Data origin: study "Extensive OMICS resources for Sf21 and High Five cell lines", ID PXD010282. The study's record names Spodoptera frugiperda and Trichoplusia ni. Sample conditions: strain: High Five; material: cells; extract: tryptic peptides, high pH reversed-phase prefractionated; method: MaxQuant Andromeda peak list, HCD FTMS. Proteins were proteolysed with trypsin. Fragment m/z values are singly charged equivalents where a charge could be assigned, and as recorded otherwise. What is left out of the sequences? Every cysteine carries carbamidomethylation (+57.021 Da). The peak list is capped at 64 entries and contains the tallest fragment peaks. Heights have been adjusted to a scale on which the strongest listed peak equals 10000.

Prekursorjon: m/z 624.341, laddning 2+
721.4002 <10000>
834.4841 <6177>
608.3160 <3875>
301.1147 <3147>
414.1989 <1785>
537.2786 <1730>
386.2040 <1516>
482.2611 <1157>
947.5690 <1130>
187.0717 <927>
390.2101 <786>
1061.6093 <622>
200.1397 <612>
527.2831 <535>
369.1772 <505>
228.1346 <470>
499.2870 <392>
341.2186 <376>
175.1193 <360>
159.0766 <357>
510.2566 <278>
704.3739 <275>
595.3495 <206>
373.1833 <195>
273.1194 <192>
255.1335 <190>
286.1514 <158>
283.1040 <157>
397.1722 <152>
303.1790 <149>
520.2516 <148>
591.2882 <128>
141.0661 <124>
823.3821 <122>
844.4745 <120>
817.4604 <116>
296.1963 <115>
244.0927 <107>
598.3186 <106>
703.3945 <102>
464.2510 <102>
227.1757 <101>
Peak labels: a2 (159.08), y1 (175.12), b2 (187.07), internal-NL-CO (200.14), internal-LI (227.18), internal-NL (228.13), internal-EN (244.09), a3 (273.12), b3-H2O (283.10), y2-NH3 (286.15), b3 (301.11), y2 (303.18), internal-NLI (341.22), y3-NH3 (373.18), a4 (386.20), y3 (390.21), b4-NH3 (397.17), b4 (414.20), a5 (499.29), b5-NH3 (510.26), y4-NH3 (520.25), b5 (527.28), y4 (537.28), y5-NH3 (591.29), y5 (608.32), y6-H2O (703.39), y6-NH3 (704.37), y6 (721.40), y7-NH3 (817.46), y7 (834.48), y8 (947.57), y9 (1061.61)
Best hit: GENLILAFSQR (prob. 99%)
Modifications: none
Chemical formula: C55H90N16O17
Monoisotopic mass: 1246.6670 Da
Backbone bonds with an ion: 9 of 10
From protein: Eukaryotic translation initiation factor 3 subunit M (LOC113508254, A0A7E5X1G5)
Residues: 81-91
Species: Trichoplusia ni
Observed mass: 1246.667 Da
Order not fixed by the main ion series: G1-E2